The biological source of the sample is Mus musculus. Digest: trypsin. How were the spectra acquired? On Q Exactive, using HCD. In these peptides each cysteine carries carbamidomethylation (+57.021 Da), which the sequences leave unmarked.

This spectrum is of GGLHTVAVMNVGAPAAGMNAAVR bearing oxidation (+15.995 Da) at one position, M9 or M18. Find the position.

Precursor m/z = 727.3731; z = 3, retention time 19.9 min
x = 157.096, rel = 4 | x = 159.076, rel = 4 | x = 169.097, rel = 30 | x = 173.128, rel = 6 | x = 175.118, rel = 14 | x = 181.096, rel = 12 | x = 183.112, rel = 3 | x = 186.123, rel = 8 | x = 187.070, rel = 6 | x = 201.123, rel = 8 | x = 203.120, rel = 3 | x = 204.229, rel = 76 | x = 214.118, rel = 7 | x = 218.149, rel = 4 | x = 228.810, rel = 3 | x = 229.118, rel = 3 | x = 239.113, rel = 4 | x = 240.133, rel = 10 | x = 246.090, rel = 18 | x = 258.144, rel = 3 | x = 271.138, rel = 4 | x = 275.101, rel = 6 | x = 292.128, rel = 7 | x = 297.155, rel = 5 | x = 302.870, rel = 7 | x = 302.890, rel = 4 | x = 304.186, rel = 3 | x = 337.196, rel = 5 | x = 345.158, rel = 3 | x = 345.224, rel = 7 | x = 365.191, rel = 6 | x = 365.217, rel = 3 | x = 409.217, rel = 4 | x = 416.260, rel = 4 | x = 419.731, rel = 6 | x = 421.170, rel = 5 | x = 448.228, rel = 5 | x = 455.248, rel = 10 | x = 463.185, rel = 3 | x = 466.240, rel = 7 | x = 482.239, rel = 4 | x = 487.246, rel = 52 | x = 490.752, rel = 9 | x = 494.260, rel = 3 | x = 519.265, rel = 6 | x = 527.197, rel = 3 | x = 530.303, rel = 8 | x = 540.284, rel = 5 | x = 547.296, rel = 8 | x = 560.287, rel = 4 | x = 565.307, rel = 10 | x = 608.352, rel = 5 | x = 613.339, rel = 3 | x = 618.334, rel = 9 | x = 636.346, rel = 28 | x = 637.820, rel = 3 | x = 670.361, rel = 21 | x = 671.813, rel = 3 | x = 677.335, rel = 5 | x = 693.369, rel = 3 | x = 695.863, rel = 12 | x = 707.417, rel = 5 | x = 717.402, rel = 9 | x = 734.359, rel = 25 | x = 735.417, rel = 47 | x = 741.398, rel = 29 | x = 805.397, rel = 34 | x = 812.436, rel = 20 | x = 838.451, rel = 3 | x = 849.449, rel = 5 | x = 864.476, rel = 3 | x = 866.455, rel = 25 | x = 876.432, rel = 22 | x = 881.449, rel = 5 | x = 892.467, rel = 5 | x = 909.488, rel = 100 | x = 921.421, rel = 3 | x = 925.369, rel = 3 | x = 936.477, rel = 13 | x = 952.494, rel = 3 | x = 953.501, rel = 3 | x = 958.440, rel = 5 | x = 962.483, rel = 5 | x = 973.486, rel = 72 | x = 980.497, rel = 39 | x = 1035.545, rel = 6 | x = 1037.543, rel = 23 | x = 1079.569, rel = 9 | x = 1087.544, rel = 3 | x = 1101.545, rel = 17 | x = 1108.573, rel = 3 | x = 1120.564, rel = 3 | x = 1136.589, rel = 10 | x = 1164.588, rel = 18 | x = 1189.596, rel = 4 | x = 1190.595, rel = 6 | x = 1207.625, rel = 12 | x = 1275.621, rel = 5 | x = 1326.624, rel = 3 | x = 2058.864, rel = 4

The signal assigned to y(10)++ at 487.246, y(10) at 973.486 and b(10) at 980.497 is compatible with M18 and not with M9. So it is M18: GGLHTVAVMNVGAPAAGM(ox)NAAVR.

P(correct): 99%
Assigned peaks:
157.096: int(VG)
169.097: int(AP)
173.128: int(TV-CO)
175.118: y(1)
183.112: int(TV-H2O)
186.123: int(NV-CO)
201.123: int(TV)
214.118: int(NV)
239.113: int(HT)
240.133: int(APA)
246.090: int(MN)
271.138: int(NVG)
297.155: int(GAPA)
337.196: a(4)
345.158: int(VMN)
345.224: y(3)
365.191: b(4)
409.217: int(GLHT)
416.260: y(4)
448.228: b(5)-H2O
455.248: y(10)-CH4SO++
466.240: b(5)
482.239: b(10)-NH3++
487.246: y(10)++
490.752: b(10)++
530.303: y(5)
540.284: b(11)++
547.296: b(6)-H2O
560.287: b(12)-NH3++
565.307: b(6)
608.352: a(7)
613.339: y(6)-CH4SO
618.334: b(7)-H2O
636.346: b(7)
670.361: y(7)-CH4SO
677.335: y(6)
707.417: a(8)
717.402: b(8)-H2O
734.359: y(7)
735.417: b(8)
741.398: y(8)-CH4SO
805.397: y(8)
812.436: y(9)-CH4SO
866.455: b(9)
876.432: y(9)
909.488: y(10)-CH4SO
962.483: b(10)-H2O
973.486: y(10)
980.497: b(10)
1037.543: y(12)-CH4SO
1079.569: b(11)
1101.545: y(12)
1136.589: b(12)
1190.595: b(13)-NH3
1207.625: b(13)